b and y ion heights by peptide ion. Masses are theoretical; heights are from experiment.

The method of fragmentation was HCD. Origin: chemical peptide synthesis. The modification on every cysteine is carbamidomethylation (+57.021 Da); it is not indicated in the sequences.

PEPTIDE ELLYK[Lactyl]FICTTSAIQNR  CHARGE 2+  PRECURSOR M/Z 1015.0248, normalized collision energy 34
243.134 = 100 (b2)
890.469 = 49 (y8)
175.119 = 47 (y1)
356.218 = 45 (b3)
789.421 = 42 (y7)
417.220 = 40 (y3)
688.374 = 30 (y6)
601.342 = 27 (y5)
530.305 = 22 (y4)
289.162 = 17 (y2)
866.466 = 9 (b6)
719.397 = 8 (b5)

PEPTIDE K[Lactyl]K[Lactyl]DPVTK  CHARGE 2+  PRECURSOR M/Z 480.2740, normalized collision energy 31
444.282 = 100 (y4)
516.266 = 99 (b3)
248.160 = 91 (y2)
147.113 = 84 (y1)
759.425 = 44 (y6)
559.309 = 43 (y5)
401.239 = 43 (b2)
712.388 = 17 (b5)
347.229 = 8 (y3)
813.435 = 7 (b6)
613.319 = 7 (b4)
407.221 = 4 (b6^2+)
380.216 = 1 (y6^2+)
356.697 = 1 (b5^2+)

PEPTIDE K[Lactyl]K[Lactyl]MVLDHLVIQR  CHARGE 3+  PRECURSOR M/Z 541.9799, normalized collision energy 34
515.330 = 100 (y4)
175.119 = 100 (y1)
628.414 = 79 (y5)
612.350 = 59 (y10^2+)
383.240 = 51 (y6^2+)
765.473 = 43 (y6)
416.262 = 37 (y3)
532.280 = 35 (b3)
859.459 = 33 (b6)
401.239 = 31 (b2)
880.500 = 29 (y7)
993.584 = 25 (y8)
712.408 = 19 (y11^2+)
497.296 = 18 (y8^2+)
303.178 = 16 (y2)
498.763 = 15 (b7^2+)
201.123 = 14 (b2^2+)

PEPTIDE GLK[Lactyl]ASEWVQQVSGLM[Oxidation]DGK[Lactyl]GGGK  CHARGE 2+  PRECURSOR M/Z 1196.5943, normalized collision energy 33
371.229 = 100 (b3)
575.315 = 98 (y6)
318.177 = 66 (y4)
943.488 = 44 (b8)
1094.515 = 40 (y11)
690.342 = 40 (y7)
837.377 = 25 (y8)
1007.483 = 21 (y10)
442.266 = 18 (b4)
204.134 = 17 (y2)
518.293 = 17 (y5)
261.156 = 16 (y3)
147.113 = 14 (y1)
1385.706 = 14 (b12)
1548.769 = 12 (y15)
950.461 = 11 (y9)
1193.583 = 10 (y12)
1449.700 = 9 (y14)
844.420 = 9 (b7)
171.113 = 8 (b2)
658.341 = 7 (b6)